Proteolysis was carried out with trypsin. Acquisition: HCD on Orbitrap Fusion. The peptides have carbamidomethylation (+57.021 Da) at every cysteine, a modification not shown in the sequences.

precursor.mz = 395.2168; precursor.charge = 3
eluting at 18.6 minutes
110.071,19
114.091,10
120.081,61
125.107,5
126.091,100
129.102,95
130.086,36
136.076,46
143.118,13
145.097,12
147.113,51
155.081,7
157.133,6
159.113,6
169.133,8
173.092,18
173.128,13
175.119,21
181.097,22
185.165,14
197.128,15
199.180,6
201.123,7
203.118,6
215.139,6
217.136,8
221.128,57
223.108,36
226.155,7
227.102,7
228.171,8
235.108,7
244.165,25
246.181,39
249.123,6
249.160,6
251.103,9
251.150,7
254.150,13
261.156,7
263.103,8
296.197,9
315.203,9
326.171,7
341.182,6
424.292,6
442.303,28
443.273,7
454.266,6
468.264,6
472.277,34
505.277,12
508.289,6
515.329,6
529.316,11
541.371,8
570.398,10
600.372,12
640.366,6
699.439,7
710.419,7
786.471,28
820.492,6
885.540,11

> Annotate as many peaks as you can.
y1-H2O (129.102); imm F (120.081); a2 (221.128); y1 (147.113); imm Y (136.076); y2 (246.181); y1-NH3 (130.086); y4 (442.303); y3^2+ (173.128); y5 (570.398); internal PVV (296.197); y2-H2O (228.171); y8^2+ (468.264); y7 (820.492); y4-H2O (424.292); b2 (249.123)

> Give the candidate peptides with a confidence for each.
TFDSYKPVVK, 0.99

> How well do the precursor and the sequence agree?
Error in ppm: +0.1 (calculated m/z 395.2168).